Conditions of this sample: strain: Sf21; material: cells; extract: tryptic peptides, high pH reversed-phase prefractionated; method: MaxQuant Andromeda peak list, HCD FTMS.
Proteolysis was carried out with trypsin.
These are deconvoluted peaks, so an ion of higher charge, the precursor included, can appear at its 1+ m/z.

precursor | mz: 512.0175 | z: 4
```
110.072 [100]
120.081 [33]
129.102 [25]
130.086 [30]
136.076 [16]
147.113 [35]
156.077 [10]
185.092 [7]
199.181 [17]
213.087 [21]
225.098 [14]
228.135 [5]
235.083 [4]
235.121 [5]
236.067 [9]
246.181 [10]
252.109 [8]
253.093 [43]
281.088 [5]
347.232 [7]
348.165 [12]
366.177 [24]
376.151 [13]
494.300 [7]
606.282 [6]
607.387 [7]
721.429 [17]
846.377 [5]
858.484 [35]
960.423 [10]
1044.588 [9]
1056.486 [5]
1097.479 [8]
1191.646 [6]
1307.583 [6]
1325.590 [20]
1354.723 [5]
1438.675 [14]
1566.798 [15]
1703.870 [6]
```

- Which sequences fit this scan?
  ILDHPDYFSVHNLFTVK (confidence 99%)

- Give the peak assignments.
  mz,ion
110.072,imm(H)
253.093,int(DH)
858.484,y7
147.113,y1
120.081,imm(F)
130.086,y1-NH3
129.102,y1-H2O
366.177,int(LDH)
213.087,int(PD)
721.429,y6
199.181,a2
136.076,imm(Y)
1566.798,y13
1438.675,b12
225.098,int(DH-CO)
376.151,int(PDY)
246.181,y2
1044.588,y9
252.109,int(HN)
494.300,y4
347.232,y3
185.092,int(PD-CO)
607.387,y5
1703.870,y14
1191.646,y10
1354.723,y11
235.121,int(HP)
228.135,int(NL)

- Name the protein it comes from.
  Small ribosomal subunit protein uS2m (LOC118281913, A0A2H1W163, Spodoptera frugiperda), residues 41 to 57.

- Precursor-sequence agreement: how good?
  Since the calculated m/z is 512.0177, the error works out to -0.4 ppm.